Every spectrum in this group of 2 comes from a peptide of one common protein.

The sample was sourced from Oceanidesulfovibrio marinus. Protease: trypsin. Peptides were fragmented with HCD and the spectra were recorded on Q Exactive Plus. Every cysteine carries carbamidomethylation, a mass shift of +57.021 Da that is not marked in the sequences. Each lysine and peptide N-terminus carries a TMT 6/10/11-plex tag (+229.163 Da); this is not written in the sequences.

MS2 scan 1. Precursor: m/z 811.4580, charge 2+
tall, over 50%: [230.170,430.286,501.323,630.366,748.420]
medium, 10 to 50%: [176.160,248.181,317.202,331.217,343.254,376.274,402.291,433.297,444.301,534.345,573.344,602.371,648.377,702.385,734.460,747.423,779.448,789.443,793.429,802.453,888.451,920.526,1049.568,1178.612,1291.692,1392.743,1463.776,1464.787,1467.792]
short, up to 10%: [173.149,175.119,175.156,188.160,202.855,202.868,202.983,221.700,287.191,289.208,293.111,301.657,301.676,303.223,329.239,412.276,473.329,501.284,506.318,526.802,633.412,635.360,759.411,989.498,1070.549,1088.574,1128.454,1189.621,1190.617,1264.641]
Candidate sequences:
1. TLEEGQ(+0.98)TVTGK: confident, 99%
Interpreted peaks:
230.170 → intact tag
303.223 → a1
331.217 → b1
376.274 → y1
433.297 → y2
444.301 → b2
534.345 → y3
573.344 → b3
633.412 → y4
702.385 → b4
734.460 → y5
759.411 → b5
802.453 → prec-H2O(2+)
888.451 → b6
920.526 → y7
989.498 → b7
1049.568 → y8
1070.549 → b8-H2O
1088.574 → b8
1178.612 → y9
1189.621 → b9
1190.617 → b9 isotope
1291.692 → y10

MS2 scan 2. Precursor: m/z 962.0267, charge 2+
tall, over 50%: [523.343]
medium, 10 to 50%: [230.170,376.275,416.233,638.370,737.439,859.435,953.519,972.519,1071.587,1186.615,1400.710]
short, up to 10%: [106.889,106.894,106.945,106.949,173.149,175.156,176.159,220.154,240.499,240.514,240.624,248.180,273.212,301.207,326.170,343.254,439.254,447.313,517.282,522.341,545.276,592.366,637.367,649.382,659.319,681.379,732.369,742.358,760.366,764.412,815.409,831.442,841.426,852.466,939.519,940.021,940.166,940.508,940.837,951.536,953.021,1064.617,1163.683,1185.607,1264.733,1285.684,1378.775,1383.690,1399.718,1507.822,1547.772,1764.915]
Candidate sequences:
1. ADENTVLVDVN(+0.98)FK: confident, 99%
Interpreted peaks:
230.170 → intact tag
273.212 → a1
301.207 → b1
376.275 → y1
416.233 → b2
517.282 → a3
523.343 → y2
545.276 → b3
638.370 → y3
659.319 → b4
681.379 → y10-NH3(2+)
732.369 → a5
737.439 → y4
742.358 → b5-H2O
760.366 → b5
831.442 → a6
841.426 → b6-H2O
852.466 → y5
859.435 → b6
951.536 → y6
953.021 → prec-H2O(2+)
953.519 → prec-NH3(2+)
972.519 → b7
1064.617 → y7
1071.587 → b8
1163.683 → y8
1186.615 → b9
1264.733 → y9
1285.684 → b10
1378.775 → y10
1383.690 → b11-NH3
1400.710 → b11
1507.822 → y11
1547.772 → b12

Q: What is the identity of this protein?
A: Small ribosomal subunit protein bS1 (DQK91_03295, A0A6P1ZKT8).

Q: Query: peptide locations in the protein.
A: ADENTVLVDVNFK (47-59), TLEEGQTVTGK (204-214).

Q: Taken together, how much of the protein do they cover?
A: 4%, that is 24 of 575 residues.